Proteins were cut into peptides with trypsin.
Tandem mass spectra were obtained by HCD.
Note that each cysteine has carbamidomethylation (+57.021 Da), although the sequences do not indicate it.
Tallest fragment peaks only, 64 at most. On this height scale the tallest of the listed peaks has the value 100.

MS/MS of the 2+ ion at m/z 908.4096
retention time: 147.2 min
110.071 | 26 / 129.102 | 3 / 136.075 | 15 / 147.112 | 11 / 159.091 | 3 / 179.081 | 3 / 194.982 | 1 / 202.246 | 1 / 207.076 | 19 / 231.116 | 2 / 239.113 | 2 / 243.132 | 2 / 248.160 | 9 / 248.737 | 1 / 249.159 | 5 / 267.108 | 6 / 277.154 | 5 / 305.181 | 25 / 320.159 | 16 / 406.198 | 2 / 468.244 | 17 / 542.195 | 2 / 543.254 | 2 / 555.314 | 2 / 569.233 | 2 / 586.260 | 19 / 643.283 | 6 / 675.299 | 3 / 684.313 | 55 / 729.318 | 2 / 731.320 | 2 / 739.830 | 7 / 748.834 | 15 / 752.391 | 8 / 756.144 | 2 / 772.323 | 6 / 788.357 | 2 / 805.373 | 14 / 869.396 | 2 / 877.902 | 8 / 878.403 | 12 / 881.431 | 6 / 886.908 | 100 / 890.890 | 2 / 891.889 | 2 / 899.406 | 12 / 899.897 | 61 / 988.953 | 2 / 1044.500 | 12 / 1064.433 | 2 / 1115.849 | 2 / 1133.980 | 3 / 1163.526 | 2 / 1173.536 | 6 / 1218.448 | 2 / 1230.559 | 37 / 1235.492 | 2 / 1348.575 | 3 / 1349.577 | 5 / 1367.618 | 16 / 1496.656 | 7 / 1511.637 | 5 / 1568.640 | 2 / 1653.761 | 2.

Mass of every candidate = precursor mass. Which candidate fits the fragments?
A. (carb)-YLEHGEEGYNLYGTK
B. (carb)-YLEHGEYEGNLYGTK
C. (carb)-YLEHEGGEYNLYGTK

It's B: (carb)-YLEHGEYEGNLYGTK. Looking at matched b and y ions, we get 21 for A, 23 for B and 19 for C.

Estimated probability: 0.99
Peaks accounted for: 110.07 [Imm-H]; 129.10 [y1-H2O+]; 136.08 [Imm-Y]; 147.11 [y1+]; 179.08 [a1+]; 207.08 [b1+]; 239.11 [internal-EH-CO]; 243.13 [internal-LE]; 248.16 [y2+]; 249.16 [internal-LY-CO]; 267.11 [internal-EH]; 277.15 [internal-LY]; 305.18 [y3+]; 320.16 [b2+]; 468.24 [y4+]; 586.26 [b4+]; 643.28 [b5+]; 684.31 [y12++]; 739.83 [y13-H2O++]; 748.83 [y13++]; 752.39 [y7+]; 772.32 [b6+]; 805.37 [y14++]; 881.43 [y8+]; 899.41 [prec-H2O++]; 899.90 [prec-NH3++]; 1044.50 [y9+]; 1064.43 [b8+]; 1173.54 [y10+]; 1230.56 [y11+]; 1235.49 [b10+]; 1348.58 [b11+]; 1367.62 [y12+]; 1496.66 [y13+]; 1511.64 [b12+]